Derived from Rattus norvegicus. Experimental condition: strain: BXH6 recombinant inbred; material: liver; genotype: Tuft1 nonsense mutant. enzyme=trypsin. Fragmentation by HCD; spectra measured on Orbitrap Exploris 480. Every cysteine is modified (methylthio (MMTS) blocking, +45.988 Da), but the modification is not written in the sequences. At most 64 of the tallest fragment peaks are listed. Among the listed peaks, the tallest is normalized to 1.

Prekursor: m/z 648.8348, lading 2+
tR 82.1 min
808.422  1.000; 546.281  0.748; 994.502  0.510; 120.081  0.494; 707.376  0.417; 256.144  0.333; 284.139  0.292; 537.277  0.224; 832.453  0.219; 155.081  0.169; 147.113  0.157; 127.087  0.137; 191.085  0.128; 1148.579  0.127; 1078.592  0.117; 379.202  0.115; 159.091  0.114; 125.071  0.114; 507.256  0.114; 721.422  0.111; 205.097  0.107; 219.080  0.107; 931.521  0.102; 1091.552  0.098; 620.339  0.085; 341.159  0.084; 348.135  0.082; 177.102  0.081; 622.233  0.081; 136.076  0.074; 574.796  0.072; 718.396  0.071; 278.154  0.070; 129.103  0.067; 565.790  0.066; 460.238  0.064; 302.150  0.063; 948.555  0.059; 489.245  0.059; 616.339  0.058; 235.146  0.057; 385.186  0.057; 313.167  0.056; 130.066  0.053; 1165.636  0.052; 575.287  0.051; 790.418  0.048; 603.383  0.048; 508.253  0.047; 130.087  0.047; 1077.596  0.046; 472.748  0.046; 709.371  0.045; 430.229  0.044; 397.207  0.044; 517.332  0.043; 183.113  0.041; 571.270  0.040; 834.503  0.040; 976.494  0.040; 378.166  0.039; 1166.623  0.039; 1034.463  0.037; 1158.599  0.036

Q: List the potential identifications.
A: MSFVNDLTITR [good]

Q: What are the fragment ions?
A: 603.383 y5, 832.453 y7, 931.521 y8, 1078.592 y9, 219.080 b2, 574.796 y10-NH3^2+, 348.135 b3-H2O, 191.085 a2, 120.081 immonium F
Probably co-isolated: FGPWTSLQTMK/2 at m/z 648.33, with 147.113 y1, 205.097 b2, 278.154 y2, 302.150 b3, 379.202 y3, 707.376 y6, 808.422 y7, 994.502 y8, 1091.552 y9, 1148.579 y10